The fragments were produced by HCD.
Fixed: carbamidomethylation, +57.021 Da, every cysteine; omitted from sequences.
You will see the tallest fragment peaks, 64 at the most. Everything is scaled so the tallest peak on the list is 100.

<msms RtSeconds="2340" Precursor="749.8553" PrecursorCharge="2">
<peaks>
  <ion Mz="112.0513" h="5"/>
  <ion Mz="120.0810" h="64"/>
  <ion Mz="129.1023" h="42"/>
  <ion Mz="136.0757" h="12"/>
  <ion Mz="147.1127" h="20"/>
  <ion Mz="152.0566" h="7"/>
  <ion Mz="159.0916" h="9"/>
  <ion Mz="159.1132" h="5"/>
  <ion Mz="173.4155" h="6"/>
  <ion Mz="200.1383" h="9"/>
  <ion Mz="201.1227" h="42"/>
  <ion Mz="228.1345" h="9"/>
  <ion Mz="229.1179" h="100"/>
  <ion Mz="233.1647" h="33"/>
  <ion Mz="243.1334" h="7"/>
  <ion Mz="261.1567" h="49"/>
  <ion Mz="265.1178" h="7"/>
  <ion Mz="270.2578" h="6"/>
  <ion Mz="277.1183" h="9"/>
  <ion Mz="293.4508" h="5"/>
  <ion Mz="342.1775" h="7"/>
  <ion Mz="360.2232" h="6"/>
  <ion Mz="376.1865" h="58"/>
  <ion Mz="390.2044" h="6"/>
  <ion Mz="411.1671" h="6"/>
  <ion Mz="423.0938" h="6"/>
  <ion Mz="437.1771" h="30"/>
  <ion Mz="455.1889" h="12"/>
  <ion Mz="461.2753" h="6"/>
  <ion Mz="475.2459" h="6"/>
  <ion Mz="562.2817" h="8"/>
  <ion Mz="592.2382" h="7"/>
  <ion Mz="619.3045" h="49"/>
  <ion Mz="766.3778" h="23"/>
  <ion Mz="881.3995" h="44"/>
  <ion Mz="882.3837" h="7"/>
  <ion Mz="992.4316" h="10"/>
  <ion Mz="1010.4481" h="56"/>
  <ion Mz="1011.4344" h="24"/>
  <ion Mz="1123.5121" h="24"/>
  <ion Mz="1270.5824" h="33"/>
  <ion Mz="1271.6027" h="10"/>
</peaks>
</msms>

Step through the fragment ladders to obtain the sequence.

Neutral mass 1497.696 Da (precursor m/z 749.8553, 2+).

From the C-terminus, the y series, with water plus one proton (19.018) as its origin:
y1 147.1127: +128.0949 = K
y2 261.1567: +114.0440 = N
y3 360.2232: +99.0665 = V
y4 475.2459: +115.0227 = D
y5 562.2817: +87.0358 = S
y6 619.3045: +57.0228 = G
y7 766.3778: +147.0733 = F
y8 881.3995: +115.0217 = D
y9 1010.4481: +129.0486 = E
y11 1270.5824: +260.1343 = a gap that could be F + L/I, or L/I + M(+15.99), or P + Y
Last y ion to whole peptide (MH+): 228.12 = a gap that could be D + L/I, or E + V

b series | from N-terminus | start H+ (1.007):
b2 229.1179: +228.1106 = a gap that could be D + L/I, or E + V, or M + P
b3 376.1865: +147.0686 = F

b 376.1865 plus y 1010.4481 differs from the neutral mass plus two protons by 113.08 = L/I

The steps fix [228.1106]FLEDFGSDVNK, where a mass stands for residues that they leave open. L stands for leucine or isoleucine, which have the same mass.

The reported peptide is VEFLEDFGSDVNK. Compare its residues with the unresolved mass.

228.1106 = VE (calculated 228.111)
Peptide mass: 1497.699 Da (calculated).

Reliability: very strong, 99%
Labelled peaks:
| m/z | ion |
|---|---|
| 229.1179 | b2 |
| 120.0810 | immonium F |
| 376.1865 | b3 |
| 1010.4481 | y9 |
| 261.1567 | y2 |
| 619.3045 | y6 |
| 881.3995 | y8 |
| 201.1227 | a2 |
| 129.1023 | y1-H2O |
| 1270.5824 | y11 |
| 1123.5121 | y10 |
| 766.3778 | y7 |
| 147.1127 | y1 |
| 992.4316 | y9-H2O |
| 277.1183 | int(EF) |
| 562.2817 | y5 |
| 243.1334 | int(LE) |
| 475.2459 | y4 |
| 360.2232 | y3 |
| 390.2044 | int(EFL) |